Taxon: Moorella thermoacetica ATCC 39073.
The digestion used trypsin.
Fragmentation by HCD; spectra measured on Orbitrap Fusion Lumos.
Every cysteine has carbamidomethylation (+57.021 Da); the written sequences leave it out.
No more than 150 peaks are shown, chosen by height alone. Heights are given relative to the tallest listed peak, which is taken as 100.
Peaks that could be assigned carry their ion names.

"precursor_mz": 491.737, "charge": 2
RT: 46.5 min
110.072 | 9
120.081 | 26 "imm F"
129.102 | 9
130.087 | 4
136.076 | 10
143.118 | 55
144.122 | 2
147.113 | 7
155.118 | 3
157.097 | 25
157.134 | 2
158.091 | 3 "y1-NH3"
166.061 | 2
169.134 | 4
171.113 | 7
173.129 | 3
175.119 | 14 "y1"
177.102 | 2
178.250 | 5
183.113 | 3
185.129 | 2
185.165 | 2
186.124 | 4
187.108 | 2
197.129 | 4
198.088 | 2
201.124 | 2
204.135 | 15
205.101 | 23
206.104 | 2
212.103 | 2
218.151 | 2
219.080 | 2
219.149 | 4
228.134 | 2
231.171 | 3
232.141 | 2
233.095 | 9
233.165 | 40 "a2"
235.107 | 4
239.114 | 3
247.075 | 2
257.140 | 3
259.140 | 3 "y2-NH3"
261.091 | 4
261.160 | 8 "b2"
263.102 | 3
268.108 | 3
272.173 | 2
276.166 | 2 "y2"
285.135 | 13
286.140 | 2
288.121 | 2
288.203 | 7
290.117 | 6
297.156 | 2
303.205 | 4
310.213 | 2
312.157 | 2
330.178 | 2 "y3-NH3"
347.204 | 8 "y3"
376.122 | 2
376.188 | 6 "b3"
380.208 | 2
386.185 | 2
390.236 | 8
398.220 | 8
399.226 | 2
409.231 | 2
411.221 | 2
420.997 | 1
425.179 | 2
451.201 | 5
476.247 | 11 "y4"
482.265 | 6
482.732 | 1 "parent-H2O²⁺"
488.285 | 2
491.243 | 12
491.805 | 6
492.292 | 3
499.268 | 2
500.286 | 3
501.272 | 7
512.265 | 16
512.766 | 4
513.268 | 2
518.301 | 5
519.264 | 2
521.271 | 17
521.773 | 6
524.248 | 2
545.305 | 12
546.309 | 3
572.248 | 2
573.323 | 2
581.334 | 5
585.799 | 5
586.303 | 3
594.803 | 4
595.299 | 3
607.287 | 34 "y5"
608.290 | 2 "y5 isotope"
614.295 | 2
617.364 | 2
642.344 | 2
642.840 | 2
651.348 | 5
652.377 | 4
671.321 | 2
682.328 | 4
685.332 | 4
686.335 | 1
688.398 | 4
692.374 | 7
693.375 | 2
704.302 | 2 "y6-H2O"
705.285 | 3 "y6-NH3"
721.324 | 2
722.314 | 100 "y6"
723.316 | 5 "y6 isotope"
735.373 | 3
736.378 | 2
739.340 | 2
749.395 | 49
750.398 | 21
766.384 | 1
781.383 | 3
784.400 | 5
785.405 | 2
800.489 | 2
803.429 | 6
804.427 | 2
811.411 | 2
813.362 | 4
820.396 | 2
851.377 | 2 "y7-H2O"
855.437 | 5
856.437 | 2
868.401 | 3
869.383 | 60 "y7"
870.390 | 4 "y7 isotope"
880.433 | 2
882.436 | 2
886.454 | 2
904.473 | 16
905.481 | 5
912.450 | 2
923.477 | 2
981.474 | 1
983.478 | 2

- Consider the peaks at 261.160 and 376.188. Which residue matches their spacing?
  Taking the difference yields 115.028, in agreement with aspartate (D), residue mass 115.027.

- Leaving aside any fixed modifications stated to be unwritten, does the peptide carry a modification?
  No, nothing to report.

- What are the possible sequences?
  IFDMEATR
Estimated probability: 99%

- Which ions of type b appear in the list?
  b2 and b3.

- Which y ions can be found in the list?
  y1, y2, y3, y4, y5, y6 and y7.